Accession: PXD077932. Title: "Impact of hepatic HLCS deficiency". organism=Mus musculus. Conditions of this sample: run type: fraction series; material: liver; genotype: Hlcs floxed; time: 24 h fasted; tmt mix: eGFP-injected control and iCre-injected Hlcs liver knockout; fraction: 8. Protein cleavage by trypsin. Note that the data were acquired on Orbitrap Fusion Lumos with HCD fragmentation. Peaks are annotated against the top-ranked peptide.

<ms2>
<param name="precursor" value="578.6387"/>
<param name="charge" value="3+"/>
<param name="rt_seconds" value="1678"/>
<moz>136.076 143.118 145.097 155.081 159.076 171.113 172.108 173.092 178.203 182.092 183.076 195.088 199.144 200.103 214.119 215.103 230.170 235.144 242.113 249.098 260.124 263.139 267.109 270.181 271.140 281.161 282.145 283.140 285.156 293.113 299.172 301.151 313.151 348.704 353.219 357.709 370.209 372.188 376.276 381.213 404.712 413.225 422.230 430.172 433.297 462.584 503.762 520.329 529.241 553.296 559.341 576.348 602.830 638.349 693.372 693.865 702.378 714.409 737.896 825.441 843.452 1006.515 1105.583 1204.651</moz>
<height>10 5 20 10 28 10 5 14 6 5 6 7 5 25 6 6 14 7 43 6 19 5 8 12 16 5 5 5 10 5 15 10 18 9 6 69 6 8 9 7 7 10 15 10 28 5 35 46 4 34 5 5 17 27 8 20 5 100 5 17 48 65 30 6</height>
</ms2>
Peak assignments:
136.076,imm(Y)
143.118,int AV-CO
145.097,int AT-CO
155.081,int AT-H2O
159.076,b2
171.113,int AV
172.108,int AQ-CO
173.092,int AT
195.088,int HG
199.144,int VV
200.103,int AQ
230.170,tag ion
235.144,int VY-CO
242.113,b3-H2O
249.098,int EH-H2O
260.124,b3
263.139,int VY
267.109,int EH
270.181,int AVV
271.140,int AQA
283.140,int TAQ-H2O
293.113,int YE
299.172,int QAV
301.151,int TAQ
313.151,b4-H2O
348.704,y5-H2O²⁺
357.709,y5²⁺
370.209,int AQAV
372.188,int ATAQ
376.276,y1
413.225,y6-H2O²⁺
422.230,y6²⁺
430.172,int YEH
433.297,y2
503.762,y7²⁺
520.329,y3
529.241,int VYEH
553.296,y8²⁺
559.341,y4-H2O
602.830,y9²⁺
638.349,y10²⁺
693.372,y11-H2O²⁺
693.865,y11-NH3²⁺
702.378,y11²⁺
714.409,y5
737.896,y12²⁺
825.441,y6-H2O
843.452,y6
1006.515,y7
1105.583,y8
1204.651,y9
Candidate peptides: {"SATAQAVVYEHGSGK(tmt)": "99%"}
PTMs: a TMT 6/10/11-plex tag on K15; Molecular formula: C72[13C]4H121N20[15N]O25; Monoisotopic mass: 1732.8947 Da; Precursor error: -0.2 ppm; Bonds covered: 12 of 14; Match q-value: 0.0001; From protein: Small ribosomal subunit protein uS9m (Mrps9, Q9D7N3); Residues: 272-286; Precursor neutral mass: 1732.894 Da; Order taken from the database: S1-A2, H11-G12